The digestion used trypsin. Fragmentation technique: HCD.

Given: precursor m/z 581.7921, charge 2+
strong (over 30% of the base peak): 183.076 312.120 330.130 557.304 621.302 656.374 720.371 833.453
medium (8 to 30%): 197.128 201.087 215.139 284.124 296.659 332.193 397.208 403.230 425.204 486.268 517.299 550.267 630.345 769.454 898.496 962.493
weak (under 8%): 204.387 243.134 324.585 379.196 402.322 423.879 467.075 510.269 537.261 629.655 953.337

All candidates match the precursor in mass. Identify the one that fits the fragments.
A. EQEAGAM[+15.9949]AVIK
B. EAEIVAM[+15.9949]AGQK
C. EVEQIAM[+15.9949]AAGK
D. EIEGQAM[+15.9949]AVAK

Selected: B, EAEIVAM[+15.9949]AGQK.

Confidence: 0.99
Peaks accounted for:
183.08 → b2-18
201.09 → b2
215.14 → EI-28 internal
243.13 → EI internal
312.12 → b3-18
330.13 → b3
332.19 → y3
403.23 → y4
425.20 → b4-18
486.27 → y5-64
550.27 → y5
557.30 → y6-64
621.30 → y6
656.37 → y7-64
720.37 → y7
769.45 → y8-64
833.45 → y8
898.50 → y9-64
962.49 → y9